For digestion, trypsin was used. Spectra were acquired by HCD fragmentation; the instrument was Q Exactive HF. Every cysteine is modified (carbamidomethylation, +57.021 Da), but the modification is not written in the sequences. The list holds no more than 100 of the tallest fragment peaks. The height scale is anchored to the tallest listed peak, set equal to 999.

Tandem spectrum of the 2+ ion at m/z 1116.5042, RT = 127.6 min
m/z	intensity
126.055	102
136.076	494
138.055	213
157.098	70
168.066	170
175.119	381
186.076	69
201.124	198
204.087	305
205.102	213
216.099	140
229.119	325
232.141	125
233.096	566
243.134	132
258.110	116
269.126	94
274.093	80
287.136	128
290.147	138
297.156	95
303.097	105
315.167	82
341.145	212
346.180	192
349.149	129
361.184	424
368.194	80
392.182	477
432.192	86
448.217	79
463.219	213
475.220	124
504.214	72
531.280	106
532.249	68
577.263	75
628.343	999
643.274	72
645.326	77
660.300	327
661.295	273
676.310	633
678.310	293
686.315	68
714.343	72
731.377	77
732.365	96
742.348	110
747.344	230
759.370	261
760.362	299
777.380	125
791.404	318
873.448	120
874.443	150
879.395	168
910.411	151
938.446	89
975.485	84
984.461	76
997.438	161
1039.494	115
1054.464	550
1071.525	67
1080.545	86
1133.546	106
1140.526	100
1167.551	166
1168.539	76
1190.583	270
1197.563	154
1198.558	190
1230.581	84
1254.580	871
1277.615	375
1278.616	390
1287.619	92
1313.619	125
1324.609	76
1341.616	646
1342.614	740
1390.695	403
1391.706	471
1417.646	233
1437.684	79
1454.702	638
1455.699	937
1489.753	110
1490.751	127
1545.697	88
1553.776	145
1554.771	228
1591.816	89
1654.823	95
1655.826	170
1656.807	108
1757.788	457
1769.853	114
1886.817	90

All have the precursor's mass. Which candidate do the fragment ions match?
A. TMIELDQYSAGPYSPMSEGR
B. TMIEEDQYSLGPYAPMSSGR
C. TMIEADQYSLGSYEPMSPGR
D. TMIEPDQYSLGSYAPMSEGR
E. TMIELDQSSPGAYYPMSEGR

Option D, TMIEPDQYSLGSYAPMSEGR. Matched fragment ions of the b and y series: 11 for A, 8 for B, 9 for C, 19 for D and 12 for E.

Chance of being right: 99%
Fragment ions: 136.076: immonium Y, 175.119: y(1)+, 205.102: a(2)+, 232.141: y(2)+, 233.096: b(2)+, 341.145: int(PDQ), 346.180: b(3)+, 361.184: y(3)+, 448.217: y(4)+, 475.220: b(4)+, 676.310: y(6)+, 747.344: y(7)+, 879.395: y(16)++, 910.411: y(8)+, 997.438: y(9)+, 1054.464: y(10)+, 1167.551: y(11)+, 1254.580: y(12)+, 1417.646: y(13)+, 1545.697: y(14)+, 1757.788: y(16)+, 1886.817: y(17)+
Likely interfering peptide: DLYANTVLSGGTTM(ox)YPGIADR (2+), giving 229.119: b(2)+, 290.147: y(2)+, 392.182: b(3)+, 463.219: b(4)+, 577.263: b(5)+, 628.343: y(6)+, 678.310: b(6)+, 777.380: b(7)+, 791.404: y(7)+, 938.446: y(8)+, 1039.494: y(9)+, 1197.563: y(11)+, 1341.616: y(13)+, 1454.702: y(14)+, 1553.776: y(15)+, 1654.823: y(16)+